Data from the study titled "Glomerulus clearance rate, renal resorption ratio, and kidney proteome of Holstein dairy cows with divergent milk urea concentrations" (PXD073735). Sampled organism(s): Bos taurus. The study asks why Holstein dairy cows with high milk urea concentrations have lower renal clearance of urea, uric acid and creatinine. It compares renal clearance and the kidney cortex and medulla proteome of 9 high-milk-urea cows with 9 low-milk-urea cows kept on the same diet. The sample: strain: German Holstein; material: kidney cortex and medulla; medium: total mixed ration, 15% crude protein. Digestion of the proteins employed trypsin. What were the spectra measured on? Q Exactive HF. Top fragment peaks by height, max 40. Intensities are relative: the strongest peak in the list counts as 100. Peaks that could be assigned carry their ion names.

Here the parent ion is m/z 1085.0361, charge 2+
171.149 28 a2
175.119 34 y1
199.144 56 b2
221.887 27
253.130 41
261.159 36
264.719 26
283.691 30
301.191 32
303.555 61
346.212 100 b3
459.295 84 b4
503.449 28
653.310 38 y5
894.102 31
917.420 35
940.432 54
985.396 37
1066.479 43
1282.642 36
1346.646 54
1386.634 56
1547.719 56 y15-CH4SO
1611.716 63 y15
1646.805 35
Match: VVFLVNSGSEANDLAM[Oxidation]LM[Oxidation]AR, 90%
Chemical formula: C92H153N25O31S2
Calculated monoisotopic mass: 2168.0606 Da
Error: -1.3 ppm
Protein: Alanine--glyoxylate aminotransferase 2, mitochondrial (AGXT2, Q17QF0)
Residues: 163-182
Protein's organism: Bos taurus
Order taken from the database: N6-A15, M16-A19